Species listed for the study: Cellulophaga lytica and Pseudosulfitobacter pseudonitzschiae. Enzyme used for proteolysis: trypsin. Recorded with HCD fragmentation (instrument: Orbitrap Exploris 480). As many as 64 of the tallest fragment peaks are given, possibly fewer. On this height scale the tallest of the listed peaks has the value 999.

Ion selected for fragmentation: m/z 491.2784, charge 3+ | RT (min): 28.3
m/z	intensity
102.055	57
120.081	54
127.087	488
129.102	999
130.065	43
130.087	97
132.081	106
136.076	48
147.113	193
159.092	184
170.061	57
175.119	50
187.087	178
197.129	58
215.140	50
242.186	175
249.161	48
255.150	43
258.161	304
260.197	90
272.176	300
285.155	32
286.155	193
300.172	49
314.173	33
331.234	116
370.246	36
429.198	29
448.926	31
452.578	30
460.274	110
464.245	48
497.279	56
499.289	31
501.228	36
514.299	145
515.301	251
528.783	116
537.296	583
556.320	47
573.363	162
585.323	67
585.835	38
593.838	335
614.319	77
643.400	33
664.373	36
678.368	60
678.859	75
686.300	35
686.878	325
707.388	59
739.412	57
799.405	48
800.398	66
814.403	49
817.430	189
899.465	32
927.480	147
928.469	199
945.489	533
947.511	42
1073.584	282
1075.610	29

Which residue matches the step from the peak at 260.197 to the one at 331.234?
The two peaks differ by 71.037; this matches alanine (A), residue mass 71.037.

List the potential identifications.
VWIKQEDLEALK
Confidence: very strong, 99%
Competing matches: nothing close

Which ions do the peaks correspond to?
imm(E) at 102.055; y1-H2O at 129.102; y1-NH3 at 130.087; y1 at 147.113; imm(W) at 159.092; y2-H2O at 242.186; a2 at 258.161; y2 at 260.197; internal-WI-CO at 272.176; b2 at 286.155; internal-WI at 300.172; internal-LEA at 314.173; y3 at 331.234; internal-IKQ at 370.246; internal-DLEA at 429.198; y4 at 460.274; y8-H2O²⁺ at 464.245; internal-IKQE at 499.289; internal-KQED at 501.228; y9-NH3²⁺ at 528.783; y9²⁺ at 537.296; y5 at 573.363; y10-NH3²⁺ at 585.323; y10²⁺ at 593.838; y11-NH3²⁺ at 678.368; y11²⁺ at 686.878; y7-NH3 at 800.398; y7 at 817.430; b7 at 899.465; y8-H2O at 927.480; y8-NH3 at 928.469; y8 at 945.489; y9 at 1073.584